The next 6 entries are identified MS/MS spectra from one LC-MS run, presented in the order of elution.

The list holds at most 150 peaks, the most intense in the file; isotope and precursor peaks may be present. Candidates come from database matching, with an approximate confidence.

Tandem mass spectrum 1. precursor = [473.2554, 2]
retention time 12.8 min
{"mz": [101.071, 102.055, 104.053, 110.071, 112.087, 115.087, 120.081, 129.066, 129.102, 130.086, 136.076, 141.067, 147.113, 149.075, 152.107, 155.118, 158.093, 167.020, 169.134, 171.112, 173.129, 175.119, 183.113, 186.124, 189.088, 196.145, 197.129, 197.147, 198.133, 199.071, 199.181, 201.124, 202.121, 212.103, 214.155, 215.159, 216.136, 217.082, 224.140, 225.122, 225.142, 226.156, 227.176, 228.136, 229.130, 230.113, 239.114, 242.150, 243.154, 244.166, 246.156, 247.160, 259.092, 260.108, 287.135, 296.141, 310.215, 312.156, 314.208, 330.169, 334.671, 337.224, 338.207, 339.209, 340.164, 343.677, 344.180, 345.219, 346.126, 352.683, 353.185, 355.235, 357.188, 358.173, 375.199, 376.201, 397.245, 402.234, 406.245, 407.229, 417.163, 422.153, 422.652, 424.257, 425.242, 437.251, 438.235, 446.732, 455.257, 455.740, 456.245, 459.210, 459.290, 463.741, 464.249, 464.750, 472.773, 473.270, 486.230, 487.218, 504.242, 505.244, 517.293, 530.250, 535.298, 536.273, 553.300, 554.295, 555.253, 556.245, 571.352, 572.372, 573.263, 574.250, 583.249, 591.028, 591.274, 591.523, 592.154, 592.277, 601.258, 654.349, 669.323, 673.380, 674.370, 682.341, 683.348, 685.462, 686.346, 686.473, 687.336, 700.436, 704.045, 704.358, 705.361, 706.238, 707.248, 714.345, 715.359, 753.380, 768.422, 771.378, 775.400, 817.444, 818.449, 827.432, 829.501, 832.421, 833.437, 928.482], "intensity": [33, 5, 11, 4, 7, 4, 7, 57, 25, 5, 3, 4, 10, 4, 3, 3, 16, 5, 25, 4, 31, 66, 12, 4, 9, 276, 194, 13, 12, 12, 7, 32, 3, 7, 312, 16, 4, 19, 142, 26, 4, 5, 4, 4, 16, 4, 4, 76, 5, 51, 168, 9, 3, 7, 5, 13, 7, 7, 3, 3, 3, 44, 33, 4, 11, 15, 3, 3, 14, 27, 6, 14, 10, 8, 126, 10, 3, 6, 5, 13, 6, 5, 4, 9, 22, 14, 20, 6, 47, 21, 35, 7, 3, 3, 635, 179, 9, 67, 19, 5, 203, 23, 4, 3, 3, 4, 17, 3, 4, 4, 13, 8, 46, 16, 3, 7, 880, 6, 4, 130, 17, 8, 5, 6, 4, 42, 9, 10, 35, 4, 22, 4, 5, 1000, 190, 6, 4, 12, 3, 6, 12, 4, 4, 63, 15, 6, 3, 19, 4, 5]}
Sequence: QILSEEAR - 0.99
Modified residues: none
Formula: C39H68N12O15
Calculated mass: 944.4927 Da
Matched intensity: 80%
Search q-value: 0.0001
Protein match: DNA-binding protein MMP0157 (MMP0157, Q6M0W1)
Residues: 50-57
Observed mass: 944.496 Da
What each peak is:
175.119  y1
246.156  y2
375.199  y3
504.242  y4
591.274  y5
296.141  y5(2+)
704.358  y6
352.683  y6(2+)
817.444  y7
242.150  b2
355.235  b3
158.093  y1-NH3
229.130  y2-NH3
357.188  y3-H2O
358.173  y3-NH3
486.230  y4-H2O
487.218  y4-NH3
573.263  y5-H2O
574.250  y5-NH3
287.135  y5-H2O(2+)
686.346  y6-H2O
687.336  y6-NH3
343.677  y6-H2O(2+)
224.140  b2-H2O
225.122  b2-NH3
337.224  b3-H2O
338.207  b3-NH3
424.257  b4-H2O
425.242  b4-NH3
553.300  b5-H2O
682.341  b6-H2O
753.380  b7-H2O
101.071  a1
214.155  a2
464.249  parent-H2O(2+)
173.129  internal LS-CO
183.113  internal LS-H2O
189.088  internal SE-CO
199.071  internal SE-H2O
199.181  internal IL-CO
201.124  internal LS
217.082  internal SE
227.176  internal IL
259.092  internal EE
312.156  internal LSE-H2O
314.208  internal ILS
330.169  internal LSE
346.126  internal SEE
417.163  internal SEEA
459.210  internal LSEE
102.055  immonium E
112.087  immonium R-NH3
215.159  a2 iso1
225.142  b2-H2O iso1
243.154  b2 iso1
247.160  y2 iso1
339.209  b3-NH3 iso1
344.180  y6-H2O(2+) iso1
353.185  y6(2+) iso1
376.201  y3 iso1
464.750  parent-H2O(2+) iso1
505.244  y4 iso1
592.277  y5 iso1
683.348  b6-H2O iso1
705.361  y6 iso1
818.449  y7 iso1

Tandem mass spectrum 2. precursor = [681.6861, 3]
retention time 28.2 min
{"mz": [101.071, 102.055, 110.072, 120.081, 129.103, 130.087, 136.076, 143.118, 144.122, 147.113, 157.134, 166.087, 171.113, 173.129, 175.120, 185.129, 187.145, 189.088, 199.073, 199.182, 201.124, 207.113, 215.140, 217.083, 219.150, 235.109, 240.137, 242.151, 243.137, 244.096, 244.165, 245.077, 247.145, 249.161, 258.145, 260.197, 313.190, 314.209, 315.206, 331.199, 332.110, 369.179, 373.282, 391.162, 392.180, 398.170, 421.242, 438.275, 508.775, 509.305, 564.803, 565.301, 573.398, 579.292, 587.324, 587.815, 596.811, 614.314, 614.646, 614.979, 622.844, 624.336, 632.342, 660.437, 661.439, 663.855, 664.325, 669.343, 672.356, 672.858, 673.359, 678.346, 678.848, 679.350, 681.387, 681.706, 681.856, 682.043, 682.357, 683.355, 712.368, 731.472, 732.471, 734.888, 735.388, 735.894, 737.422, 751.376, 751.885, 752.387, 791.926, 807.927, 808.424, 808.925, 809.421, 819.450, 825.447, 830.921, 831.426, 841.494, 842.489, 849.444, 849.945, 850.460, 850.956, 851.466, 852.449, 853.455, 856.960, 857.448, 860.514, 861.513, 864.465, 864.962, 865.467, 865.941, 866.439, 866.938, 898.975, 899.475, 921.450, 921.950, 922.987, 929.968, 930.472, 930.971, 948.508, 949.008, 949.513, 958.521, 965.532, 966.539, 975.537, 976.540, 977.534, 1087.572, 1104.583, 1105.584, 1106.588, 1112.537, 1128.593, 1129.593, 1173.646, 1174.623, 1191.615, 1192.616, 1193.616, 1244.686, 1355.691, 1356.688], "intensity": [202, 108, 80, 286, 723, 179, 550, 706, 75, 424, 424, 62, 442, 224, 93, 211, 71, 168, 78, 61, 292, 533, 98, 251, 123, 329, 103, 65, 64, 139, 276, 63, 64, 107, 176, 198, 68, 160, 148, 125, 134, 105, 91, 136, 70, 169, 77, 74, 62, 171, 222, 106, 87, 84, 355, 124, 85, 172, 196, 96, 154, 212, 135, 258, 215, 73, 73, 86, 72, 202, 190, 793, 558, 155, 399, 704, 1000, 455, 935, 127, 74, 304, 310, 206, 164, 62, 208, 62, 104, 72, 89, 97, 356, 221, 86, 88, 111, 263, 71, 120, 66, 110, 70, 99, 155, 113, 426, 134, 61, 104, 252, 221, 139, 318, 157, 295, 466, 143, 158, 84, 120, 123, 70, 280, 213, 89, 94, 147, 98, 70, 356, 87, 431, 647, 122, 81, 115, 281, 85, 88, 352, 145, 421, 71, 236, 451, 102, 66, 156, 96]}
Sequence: AIQDFIPTPERDETVSPK - 0.99
Modified residues: none
Formula: C90H143N23O31
Calculated mass: 2042.0320 Da
Matched intensity: 26%
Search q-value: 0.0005
Protein match: Translation initiation factor 2 subunit gamma (eif2g, Q6LXY6)
Residues: 194-211
Observed mass: 2042.036 Da
What each peak is:
147.113  y1
244.165  y2
331.199  y3
579.292  y10(2+)
1355.691  y12
678.346  y12(2+)
734.888  y13(2+)
808.424  y14(2+)
865.941  y15(2+)
929.968  y16(2+)
185.129  b2
313.190  b3
129.103  y1-H2O
130.087  y1-NH3
669.343  y12-H2O(2+)
921.450  y16-NH3(2+)
157.134  a2
391.162  internal QDF
101.071  immonium Q
102.055  immonium E
120.081  immonium F
678.848  y12(2+) iso1
679.350  y12(2+) iso2
735.388  y13(2+) iso1
735.894  y13(2+) iso2
808.925  y14(2+) iso1
809.421  y14(2+) iso2
866.439  y15(2+) iso1
866.938  y15(2+) iso2
921.950  y16-NH3(2+) iso1
930.472  y16(2+) iso1
930.971  y16(2+) iso2
1356.688  y12 iso1
Further peaks fit a co-eluting peptide: GLSEDEASSLIIK, 2+, precursor 681.36. Ions: b2 171.113, b3 258.145, y2 260.197, y3 373.282, y5 573.398, y7 731.472, y8 860.514, y9 975.537, y10 1104.583, y11 1191.615

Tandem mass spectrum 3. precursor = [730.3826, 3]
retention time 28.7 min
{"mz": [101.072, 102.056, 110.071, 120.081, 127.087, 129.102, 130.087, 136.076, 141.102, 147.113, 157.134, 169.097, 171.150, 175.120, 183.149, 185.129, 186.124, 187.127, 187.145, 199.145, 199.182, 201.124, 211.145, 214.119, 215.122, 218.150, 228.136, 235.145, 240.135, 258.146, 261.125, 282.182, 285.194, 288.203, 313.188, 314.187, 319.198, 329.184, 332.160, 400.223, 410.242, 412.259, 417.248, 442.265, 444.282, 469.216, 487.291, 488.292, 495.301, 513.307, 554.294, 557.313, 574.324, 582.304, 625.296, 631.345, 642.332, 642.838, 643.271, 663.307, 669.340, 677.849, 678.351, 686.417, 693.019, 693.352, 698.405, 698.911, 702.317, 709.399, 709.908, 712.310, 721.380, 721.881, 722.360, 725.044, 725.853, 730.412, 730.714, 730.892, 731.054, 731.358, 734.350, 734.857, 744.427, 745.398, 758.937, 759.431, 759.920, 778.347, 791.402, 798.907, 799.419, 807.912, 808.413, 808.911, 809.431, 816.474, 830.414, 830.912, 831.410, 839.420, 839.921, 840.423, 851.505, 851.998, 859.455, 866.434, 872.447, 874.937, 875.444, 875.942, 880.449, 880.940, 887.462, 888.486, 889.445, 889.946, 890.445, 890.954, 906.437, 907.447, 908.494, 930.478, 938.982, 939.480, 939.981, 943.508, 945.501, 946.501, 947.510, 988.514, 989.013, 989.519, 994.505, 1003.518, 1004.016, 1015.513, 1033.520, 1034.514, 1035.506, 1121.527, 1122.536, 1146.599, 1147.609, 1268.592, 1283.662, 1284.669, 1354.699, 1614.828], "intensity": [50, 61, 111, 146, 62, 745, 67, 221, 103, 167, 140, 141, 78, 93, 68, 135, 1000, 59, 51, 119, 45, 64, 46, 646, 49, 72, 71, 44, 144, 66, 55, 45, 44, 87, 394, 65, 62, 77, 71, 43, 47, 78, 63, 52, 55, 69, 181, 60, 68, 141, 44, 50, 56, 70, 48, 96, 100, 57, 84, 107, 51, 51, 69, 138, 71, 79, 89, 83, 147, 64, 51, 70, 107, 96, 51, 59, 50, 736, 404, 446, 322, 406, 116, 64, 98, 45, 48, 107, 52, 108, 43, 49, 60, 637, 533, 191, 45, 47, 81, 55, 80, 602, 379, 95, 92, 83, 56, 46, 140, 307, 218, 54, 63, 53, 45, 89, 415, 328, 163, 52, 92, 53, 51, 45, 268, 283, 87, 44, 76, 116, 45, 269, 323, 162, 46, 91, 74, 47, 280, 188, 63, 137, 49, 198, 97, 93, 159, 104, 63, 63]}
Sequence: NVVVYPYAHLSSDLGSPATAK - 0.99
Modified residues: none
Formula: C99H153N25O31
Calculated mass: 2188.1164 Da
Matched intensity: 51%
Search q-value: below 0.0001
Protein match: Threonine--tRNA ligase (thrS, Q6M057)
Residues: 72-92
Observed mass: 2188.126 Da
What each peak is:
147.113  y1
218.150  y2
319.198  y3
487.291  y5
574.324  y6
631.345  y7
744.427  y8
859.455  y9
1033.520  y11
1146.599  y12
1283.662  y13
642.332  y13(2+)
1354.699  y14
677.849  y14(2+)
1614.828  y16
807.912  y16(2+)
889.445  y17(2+)
938.982  y18(2+)
988.514  y19(2+)
214.119  b2
313.188  b3
412.259  b4
129.102  y1-H2O
130.087  y1-NH3
201.124  y2-NH3
235.145  y5-H2O(2+)
1015.513  y11-H2O
669.340  y14-NH3(2+)
798.907  y16-H2O(2+)
557.313  b5-H2O
186.124  a2
285.194  a3
141.102  internal PA-CO
169.097  internal PA
171.150  internal VV-CO
199.145  internal VV
240.135  internal LGS-H2O
258.146  internal LGS
261.125  internal YP
332.160  internal PYA
582.304  internal PYAHL
110.071  immonium H
136.076  immonium Y
187.127  a2 iso1
215.122  b2 iso1
488.292  y5 iso1
642.838  y13(2+) iso1
678.351  y14(2+) iso1
808.413  y16(2+) iso1
808.911  y16(2+) iso2
889.946  y17(2+) iso1
890.445  y17(2+) iso2
890.954  y17(2+) iso3
939.480  y18(2+) iso1
939.981  y18(2+) iso2
989.013  y19(2+) iso1
989.519  y19(2+) iso2
1147.609  y12 iso1
1284.669  y13 iso1

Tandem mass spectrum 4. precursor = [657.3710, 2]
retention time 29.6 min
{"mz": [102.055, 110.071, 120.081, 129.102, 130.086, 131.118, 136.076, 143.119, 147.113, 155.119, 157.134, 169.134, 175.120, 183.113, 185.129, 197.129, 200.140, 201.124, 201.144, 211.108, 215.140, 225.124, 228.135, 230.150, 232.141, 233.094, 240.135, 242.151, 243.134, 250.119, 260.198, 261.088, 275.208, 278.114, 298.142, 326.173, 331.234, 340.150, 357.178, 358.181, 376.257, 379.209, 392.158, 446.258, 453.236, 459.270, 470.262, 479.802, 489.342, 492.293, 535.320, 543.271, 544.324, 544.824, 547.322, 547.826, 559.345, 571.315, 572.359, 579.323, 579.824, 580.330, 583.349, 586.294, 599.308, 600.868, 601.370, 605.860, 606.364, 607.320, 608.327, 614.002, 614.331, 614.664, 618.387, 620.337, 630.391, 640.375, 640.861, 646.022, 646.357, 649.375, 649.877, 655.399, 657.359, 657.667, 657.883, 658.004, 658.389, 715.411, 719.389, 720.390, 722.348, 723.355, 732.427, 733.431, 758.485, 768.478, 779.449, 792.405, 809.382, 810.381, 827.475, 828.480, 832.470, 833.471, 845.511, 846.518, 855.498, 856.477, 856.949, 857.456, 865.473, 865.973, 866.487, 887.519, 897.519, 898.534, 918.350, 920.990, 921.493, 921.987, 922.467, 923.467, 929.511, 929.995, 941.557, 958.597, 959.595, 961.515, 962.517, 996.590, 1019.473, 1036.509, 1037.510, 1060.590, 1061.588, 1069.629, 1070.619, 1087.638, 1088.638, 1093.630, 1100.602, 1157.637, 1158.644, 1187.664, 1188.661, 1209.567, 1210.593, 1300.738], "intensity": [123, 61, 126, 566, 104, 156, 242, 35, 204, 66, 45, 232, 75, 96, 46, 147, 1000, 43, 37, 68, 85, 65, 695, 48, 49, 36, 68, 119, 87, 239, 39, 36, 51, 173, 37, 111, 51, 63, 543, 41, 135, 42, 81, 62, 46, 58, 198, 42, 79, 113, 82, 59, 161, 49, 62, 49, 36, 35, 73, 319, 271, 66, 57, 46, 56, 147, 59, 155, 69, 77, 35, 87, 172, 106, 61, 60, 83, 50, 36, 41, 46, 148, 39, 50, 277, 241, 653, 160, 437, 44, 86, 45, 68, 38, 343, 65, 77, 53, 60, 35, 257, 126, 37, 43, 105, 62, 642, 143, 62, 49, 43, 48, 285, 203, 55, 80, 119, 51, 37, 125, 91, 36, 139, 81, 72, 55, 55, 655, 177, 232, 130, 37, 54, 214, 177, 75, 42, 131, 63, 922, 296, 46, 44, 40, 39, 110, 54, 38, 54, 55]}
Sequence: GVPVELM[Oxidation]LQVGR - 0.90
Modified residues: oxidation on M7
Formula: C57H100N16O17S
Calculated mass: 1312.7173 Da
Matched intensity: 15%
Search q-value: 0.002
Protein match: Methyl-coenzyme M reductase I, protein D (mcrD, Q6LWZ8)
Residues: 66-77
Observed mass: 1312.727 Da
What each peak is:
175.120  y1
232.141  y2
459.270  y4
572.359  y5
719.389  y6
832.470  y7
961.515  y8
1060.590  y9
1157.637  y10
579.323  y10(2+)
768.478  y7-CH4SO
897.519  y8-CH4SO
996.590  y9-CH4SO
547.322  y10-CH4SO(2+)
620.337  y11-NH3(2+)
129.102  a2
102.055  immonium E
547.826  y10-CH4SO(2+) iso1
579.824  y10(2+) iso1
580.330  y10(2+) iso2
720.390  y6 iso1
833.471  y7 iso1
962.517  y8 iso1
1061.588  y9 iso1
1158.644  y10 iso1
Further peaks fit a co-eluting peptide: NYNLSDDIGFR, 2+, precursor 657.31. Ions: b2 278.114, y3 379.209, b3 392.158, y4 492.293, y5 607.320, y6 722.348, y7 809.382, y8 922.467, y9 1036.509

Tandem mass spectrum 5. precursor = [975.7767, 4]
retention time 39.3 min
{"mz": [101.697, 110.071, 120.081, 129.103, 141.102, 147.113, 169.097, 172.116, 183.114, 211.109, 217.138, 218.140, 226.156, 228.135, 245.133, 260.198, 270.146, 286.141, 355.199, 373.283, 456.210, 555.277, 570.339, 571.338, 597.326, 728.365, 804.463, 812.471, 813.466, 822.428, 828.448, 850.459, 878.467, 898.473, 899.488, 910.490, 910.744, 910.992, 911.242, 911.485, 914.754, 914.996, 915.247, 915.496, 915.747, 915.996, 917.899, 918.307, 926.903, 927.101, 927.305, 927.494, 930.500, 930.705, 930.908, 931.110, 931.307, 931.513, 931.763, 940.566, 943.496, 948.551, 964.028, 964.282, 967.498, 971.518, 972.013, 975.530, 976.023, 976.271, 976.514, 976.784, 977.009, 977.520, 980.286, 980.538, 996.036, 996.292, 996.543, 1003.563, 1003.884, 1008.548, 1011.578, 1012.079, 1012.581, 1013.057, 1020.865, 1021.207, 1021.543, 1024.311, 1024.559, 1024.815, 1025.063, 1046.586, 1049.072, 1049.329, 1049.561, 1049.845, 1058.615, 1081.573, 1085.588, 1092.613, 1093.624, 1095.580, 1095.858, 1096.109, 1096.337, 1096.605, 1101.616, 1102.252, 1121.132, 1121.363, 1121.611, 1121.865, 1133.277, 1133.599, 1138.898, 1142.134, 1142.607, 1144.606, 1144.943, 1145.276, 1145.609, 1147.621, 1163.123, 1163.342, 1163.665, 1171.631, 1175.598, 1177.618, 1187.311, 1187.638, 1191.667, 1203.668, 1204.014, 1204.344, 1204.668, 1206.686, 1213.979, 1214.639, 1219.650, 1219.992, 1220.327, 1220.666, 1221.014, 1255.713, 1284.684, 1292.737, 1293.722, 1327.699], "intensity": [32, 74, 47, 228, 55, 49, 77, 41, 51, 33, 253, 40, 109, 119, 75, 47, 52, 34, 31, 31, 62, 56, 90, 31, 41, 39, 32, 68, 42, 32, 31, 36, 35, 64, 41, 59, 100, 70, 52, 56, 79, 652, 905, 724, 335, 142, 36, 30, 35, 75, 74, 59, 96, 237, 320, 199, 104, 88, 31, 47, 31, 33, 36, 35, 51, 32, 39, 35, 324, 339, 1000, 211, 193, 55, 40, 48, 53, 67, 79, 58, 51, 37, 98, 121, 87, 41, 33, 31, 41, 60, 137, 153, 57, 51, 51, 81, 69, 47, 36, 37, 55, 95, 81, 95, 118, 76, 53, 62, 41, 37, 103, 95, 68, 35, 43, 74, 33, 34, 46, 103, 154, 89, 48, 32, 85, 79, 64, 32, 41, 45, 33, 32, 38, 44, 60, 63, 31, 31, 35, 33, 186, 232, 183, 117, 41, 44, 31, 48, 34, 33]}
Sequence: MIPKEEIMGIFEKYNKDEVTIVTVGSHTSLHILK - 0.90
Modified residues: none
Formula: C176H287N43O52S2
Calculated mass: 3899.0577 Da
Matched intensity: 10%
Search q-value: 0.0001
Protein match: 5-formaminoimidazole-4-carboxamide-1-(beta)-D-ribofuranosyl 5'-monophosphate synthetase (purP, Q6LXH8)
Residues: 1-34
Observed mass: 3899.078 Da
What each peak is:
147.113  y1
260.198  y2
373.283  y3
948.551  y8
1092.613  y10
1191.667  y11
1292.737  y12
1096.109  y20(2+)
1177.618  y21(2+)
245.133  b2
728.365  b6
1142.607  b10
129.103  y1-H2O
967.498  b16-H2O(2+)
217.138  a2
971.518  parent-NH3(4+)
110.071  immonium H
120.081  immonium F
218.140  a2 iso1
1093.624  y10 iso1
1096.605  y20(2+) iso1

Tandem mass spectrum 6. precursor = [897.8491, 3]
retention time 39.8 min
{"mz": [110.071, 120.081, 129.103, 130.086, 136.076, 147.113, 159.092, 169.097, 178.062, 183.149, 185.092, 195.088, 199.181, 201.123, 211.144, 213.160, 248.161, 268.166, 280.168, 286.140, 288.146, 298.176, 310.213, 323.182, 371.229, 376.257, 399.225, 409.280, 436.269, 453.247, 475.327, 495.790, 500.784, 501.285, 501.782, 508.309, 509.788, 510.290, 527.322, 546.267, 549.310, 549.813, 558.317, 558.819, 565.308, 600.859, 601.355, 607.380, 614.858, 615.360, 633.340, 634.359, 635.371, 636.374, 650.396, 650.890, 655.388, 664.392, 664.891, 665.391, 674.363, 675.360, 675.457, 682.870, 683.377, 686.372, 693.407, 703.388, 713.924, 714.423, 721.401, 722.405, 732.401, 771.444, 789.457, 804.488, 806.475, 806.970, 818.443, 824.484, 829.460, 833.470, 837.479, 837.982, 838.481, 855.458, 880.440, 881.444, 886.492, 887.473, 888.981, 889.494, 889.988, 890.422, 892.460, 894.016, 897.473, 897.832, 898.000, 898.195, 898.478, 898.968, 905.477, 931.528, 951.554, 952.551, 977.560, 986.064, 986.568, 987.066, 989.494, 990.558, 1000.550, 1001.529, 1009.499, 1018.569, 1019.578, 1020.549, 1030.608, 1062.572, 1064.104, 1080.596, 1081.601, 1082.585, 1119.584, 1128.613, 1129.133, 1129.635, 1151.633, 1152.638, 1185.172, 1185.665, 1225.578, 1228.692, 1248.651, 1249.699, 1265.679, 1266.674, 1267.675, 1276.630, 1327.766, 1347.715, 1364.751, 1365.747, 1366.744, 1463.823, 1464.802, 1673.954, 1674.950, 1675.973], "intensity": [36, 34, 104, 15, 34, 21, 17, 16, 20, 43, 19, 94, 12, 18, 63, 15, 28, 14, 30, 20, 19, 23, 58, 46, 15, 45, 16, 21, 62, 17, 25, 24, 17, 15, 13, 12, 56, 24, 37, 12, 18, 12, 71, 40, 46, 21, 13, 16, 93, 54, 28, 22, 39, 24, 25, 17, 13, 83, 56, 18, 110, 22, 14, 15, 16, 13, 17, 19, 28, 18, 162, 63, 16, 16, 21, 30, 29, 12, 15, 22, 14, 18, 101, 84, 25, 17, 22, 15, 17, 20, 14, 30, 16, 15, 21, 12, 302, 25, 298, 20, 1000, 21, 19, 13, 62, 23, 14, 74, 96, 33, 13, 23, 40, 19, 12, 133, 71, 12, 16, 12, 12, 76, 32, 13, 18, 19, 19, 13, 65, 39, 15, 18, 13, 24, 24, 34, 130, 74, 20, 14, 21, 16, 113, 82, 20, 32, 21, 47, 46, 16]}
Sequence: GHKIEGVPSLPLVVNAEFESLVKTK - 0.99
Modified residues: none
Formula: C123H203N31O36
Calculated mass: 2690.5007 Da
Matched intensity: 59%
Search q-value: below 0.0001
Protein match: Large ribosomal subunit protein uL4 (rpl4, P60846)
Residues: 129-153
Observed mass: 2690.525 Da
What each peak is:
147.113  y1
248.161  y2
376.257  y3
475.327  y4
804.488  y7
951.554  y8
1080.596  y9
1151.633  y10
1265.679  y11
633.340  y11(2+)
1364.751  y12
682.870  y12(2+)
1463.823  y13
732.401  y13(2+)
1673.954  y15
837.479  y15(2+)
894.016  y16(2+)
986.064  y18(2+)
1064.104  y20(2+)
1185.172  y22(2+)
195.088  b2
323.182  b3
436.269  b4
565.308  b5
721.401  b7
818.443  b8
905.477  b9
453.247  b9(2+)
1018.569  b10
509.788  b10(2+)
558.317  b11(2+)
1228.692  b12
614.858  b12(2+)
1327.766  b13
664.392  b13(2+)
713.924  b14(2+)
806.475  b16(2+)
129.103  y1-H2O
130.086  y1-NH3
1062.572  y9-H2O
1248.651  y11-NH3
1347.715  y12-NH3
674.363  y12-NH3(2+)
977.560  y18-NH3(2+)
703.388  b7-H2O
887.473  b9-H2O
1000.550  b10-H2O
1001.529  b10-NH3
500.784  b10-H2O(2+)
549.310  b11-H2O(2+)
655.388  b13-H2O(2+)
693.407  a7
183.149  internal LP-CO
185.092  internal PS
201.123  internal SL
211.144  internal LP
213.160  internal LV
280.168  internal PSL-H2O
286.140  internal EGV
298.176  internal PSL
310.213  internal PLV
371.229  internal KIE
399.225  internal IEGV
409.280  internal PLVV
607.380  internal PSLPLV
110.071  immonium H
120.081  immonium F
501.285  b10-H2O(2+) iso1
510.290  b10(2+) iso1
549.813  b11-H2O(2+) iso1
558.819  b11(2+) iso1
615.360  b12(2+) iso1
664.891  b13(2+) iso1
665.391  b13(2+) iso2
683.377  y12(2+) iso1
714.423  b14(2+) iso1
722.405  b7 iso1
806.970  b16(2+) iso1
837.982  y15(2+) iso1
838.481  y15(2+) iso2
952.551  y8 iso1
986.568  y18(2+) iso1
987.066  y18(2+) iso2
1019.578  b10 iso1
1081.601  y9 iso1
1152.638  y10 iso1
1185.665  y22(2+) iso1
1266.674  y11 iso1
1267.675  y11 iso2
1365.747  y12 iso1
1366.744  y12 iso2
1674.950  y15 iso1

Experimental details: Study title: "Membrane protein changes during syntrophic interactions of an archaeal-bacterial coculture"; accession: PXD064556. Organisms in this study: Nitratidesulfovibrio vulgaris str. Hildenborough and Methanococcus maripaludis S2. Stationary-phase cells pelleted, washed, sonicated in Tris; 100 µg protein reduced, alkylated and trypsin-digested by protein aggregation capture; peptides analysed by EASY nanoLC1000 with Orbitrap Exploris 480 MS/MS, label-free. Sample details: treatment: monoculture; material: whole cells; medium: CCMA medium, anaerobic, 37 °C; time: stationary phase. The proteins underwent trypsin digestion. Acquired on Orbitrap Exploris 480 with HCD.